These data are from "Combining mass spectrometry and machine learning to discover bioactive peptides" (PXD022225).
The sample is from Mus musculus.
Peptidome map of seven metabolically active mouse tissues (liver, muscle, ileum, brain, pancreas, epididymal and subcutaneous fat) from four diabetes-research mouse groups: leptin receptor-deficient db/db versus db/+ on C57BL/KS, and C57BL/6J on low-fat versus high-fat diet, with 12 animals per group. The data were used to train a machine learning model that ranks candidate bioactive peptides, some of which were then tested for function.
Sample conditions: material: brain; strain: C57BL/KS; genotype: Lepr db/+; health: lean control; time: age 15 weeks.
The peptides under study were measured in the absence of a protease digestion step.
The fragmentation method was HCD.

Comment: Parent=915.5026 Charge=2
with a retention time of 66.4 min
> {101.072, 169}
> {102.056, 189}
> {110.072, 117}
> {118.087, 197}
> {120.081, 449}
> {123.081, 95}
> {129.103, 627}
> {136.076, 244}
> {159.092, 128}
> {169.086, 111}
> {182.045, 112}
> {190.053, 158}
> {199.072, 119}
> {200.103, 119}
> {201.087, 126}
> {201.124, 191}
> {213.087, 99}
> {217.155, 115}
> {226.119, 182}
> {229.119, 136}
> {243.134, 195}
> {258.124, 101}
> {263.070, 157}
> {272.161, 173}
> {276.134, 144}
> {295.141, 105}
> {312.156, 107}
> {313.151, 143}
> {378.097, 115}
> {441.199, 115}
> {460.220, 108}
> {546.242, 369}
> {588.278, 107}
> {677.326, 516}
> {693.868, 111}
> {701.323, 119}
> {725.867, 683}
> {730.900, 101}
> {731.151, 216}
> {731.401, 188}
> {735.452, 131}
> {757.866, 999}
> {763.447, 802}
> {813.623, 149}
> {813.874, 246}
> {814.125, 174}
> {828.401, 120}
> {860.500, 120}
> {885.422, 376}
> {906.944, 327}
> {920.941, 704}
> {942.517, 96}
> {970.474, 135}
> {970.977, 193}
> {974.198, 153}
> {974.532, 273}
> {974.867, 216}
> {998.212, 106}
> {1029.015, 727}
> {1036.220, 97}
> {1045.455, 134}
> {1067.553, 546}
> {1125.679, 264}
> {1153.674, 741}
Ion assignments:
| m/z | ion |
|---|---|
| 677.33 | y6 |
| 1067.55 | y10 |
| 763.45 | b7 |
| 860.50 | b8 +P |
| 1153.67 | b11 +PPV |
| 200.10 | y2-18 |
| 201.09 | y2-17 |
| 735.45 | a7 |
| 1125.68 | a11 |
| 295.14 | int PSQ-18 |
| 313.15 | int PSQ |
| 460.22 | int PSQF |
| 588.28 | int PSQFQ |
| 101.07 | imm Q |
| 102.06 | imm E |
| 120.08 | imm F |
Best candidate: VPERAPLPPPVPSQFQA
Reliability: 60%